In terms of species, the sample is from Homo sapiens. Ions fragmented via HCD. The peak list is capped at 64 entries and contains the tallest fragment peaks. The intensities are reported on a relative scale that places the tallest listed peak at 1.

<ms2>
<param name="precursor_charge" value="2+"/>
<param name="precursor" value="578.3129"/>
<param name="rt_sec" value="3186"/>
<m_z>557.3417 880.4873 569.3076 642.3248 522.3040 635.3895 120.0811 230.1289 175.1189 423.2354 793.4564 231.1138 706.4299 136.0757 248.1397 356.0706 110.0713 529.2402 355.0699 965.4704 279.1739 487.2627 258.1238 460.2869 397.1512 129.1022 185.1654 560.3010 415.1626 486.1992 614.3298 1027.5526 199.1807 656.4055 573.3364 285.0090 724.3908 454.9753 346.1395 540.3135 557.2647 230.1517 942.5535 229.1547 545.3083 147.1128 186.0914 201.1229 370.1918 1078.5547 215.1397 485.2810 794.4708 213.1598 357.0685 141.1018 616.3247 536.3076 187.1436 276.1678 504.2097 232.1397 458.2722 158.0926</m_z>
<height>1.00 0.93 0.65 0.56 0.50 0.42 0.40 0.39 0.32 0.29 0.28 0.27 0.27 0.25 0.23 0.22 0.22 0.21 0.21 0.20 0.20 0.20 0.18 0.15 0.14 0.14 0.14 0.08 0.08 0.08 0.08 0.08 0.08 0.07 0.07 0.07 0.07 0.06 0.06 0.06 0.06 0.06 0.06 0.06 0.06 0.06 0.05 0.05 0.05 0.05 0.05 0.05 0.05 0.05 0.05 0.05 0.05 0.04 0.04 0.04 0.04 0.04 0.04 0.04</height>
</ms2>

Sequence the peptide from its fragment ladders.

Converting the precursor at m/z 578.3129 (2+) to neutral mass gives 1154.611 Da.

For the y series, read from the C-terminus and start from water plus a proton (19.018):
y1 175.1189: +156.1011 = R
y2 276.1678: +101.0489 = T
y3 423.2354: +147.0676 = F
y4 522.3040: +99.0686 = V
y5 635.3895: +113.0855 = L/I
y6 706.4299: +71.0404 = A
y7 793.4564: +87.0265 = S
y8 880.4873: +87.0309 = S
y9 1027.5526: +147.0653 = F
Subtract the last y ion from the whole peptide (MH+): 128.07 = Q

QFSSALVFTR is the matched peptide, and its calculated mass is 1154.608 Da. The ladders do not distinguish L from I.

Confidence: very strong
Peak labels:
175.1189: y1+
276.1678: y2+
423.2354: y3+
522.3040: y4+
635.3895: y5+
706.4299: y6+
793.4564: y7+
880.4873: y8+
1027.5526: y9+
158.0926: y1-NH3+
258.1238: b2-H2O+
346.1395: b3-NH3+
504.2097: b5-NH3+
248.1397: a2+
569.3076: parent-H2O++
185.1654: internal LV-CO
213.1598: internal LV
120.0811: imm. F